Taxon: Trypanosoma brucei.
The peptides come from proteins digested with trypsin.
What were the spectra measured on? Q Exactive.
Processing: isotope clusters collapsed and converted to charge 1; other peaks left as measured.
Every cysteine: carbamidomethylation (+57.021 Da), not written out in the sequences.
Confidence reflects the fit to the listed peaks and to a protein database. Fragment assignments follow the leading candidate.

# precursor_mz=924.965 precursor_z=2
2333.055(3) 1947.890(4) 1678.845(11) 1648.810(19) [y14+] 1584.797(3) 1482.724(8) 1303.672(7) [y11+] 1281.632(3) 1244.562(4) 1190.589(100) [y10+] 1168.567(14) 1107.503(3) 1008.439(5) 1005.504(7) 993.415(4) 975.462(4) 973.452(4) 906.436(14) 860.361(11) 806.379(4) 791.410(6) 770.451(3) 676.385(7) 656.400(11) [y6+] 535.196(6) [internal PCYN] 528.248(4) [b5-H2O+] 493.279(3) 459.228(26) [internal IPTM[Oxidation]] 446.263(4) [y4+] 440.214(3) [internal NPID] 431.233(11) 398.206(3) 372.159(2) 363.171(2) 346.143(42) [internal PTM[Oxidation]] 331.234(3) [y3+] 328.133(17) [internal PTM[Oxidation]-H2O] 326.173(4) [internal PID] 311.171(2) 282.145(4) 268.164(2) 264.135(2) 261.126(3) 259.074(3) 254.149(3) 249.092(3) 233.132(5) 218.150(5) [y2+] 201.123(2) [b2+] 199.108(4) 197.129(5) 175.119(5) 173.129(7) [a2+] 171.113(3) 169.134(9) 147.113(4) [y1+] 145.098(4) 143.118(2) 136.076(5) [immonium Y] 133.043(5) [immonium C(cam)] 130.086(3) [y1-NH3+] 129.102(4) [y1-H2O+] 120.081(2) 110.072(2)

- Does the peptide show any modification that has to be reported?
  Yes, this peptide has oxidation on M5.

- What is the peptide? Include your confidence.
  SIPTM[Oxidation]IPCYNPIDIAK (almost certain, 99%)

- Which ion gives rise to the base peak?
  m/z 1190.589 corresponds to y10+, i.e. the last 10 residues (PCYNPIDIAK), charge 1+.